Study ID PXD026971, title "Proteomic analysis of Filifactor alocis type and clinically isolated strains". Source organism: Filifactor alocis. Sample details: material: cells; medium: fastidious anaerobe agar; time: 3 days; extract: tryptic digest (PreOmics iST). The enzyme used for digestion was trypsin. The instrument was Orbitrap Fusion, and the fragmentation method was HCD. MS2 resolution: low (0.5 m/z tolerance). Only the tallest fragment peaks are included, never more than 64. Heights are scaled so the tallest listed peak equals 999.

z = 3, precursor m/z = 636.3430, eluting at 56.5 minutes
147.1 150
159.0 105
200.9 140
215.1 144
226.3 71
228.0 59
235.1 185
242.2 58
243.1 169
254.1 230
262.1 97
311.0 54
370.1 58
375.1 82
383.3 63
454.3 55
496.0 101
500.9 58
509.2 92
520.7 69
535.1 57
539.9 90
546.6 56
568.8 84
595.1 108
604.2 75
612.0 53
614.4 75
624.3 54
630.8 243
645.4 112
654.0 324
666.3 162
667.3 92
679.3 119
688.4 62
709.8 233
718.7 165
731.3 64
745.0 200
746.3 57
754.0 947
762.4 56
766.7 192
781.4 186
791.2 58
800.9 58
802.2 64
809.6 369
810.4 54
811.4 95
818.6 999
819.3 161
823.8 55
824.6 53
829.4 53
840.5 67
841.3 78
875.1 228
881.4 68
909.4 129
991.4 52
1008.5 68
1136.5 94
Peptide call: GTIEAEGINIKDYKLDK
Probability: 99%
Not ruled out: none found
PTMs: none
Molecular formula: C84H139N21O29
Theoretical neutral mass: 1906.0048 Da
Matched intensity: 56%
Bond coverage: 12 of 16
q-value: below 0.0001
Neutral mass: 1906.007 Da
Order not fixed by the main ion series: G1-T2, G7-I8, N9-I10, Y13-K14
Peak assignments: y1 (147.1), y2 (262.1), y3 (375.1), y5 (666.3), y6 (781.4), y7 (909.4), y9 (1136.5), y9++ (568.8), y11++ (654.0), y12++ (718.7), y13++ (754.0), y14++ (818.6), y15++ (875.1), b2 (159.0), b14++ (766.7), y13-H2O++ (745.0), y14-H2O++ (809.6), b3-H2O (254.1), b5-H2O (454.3), y5 iso1 (667.3)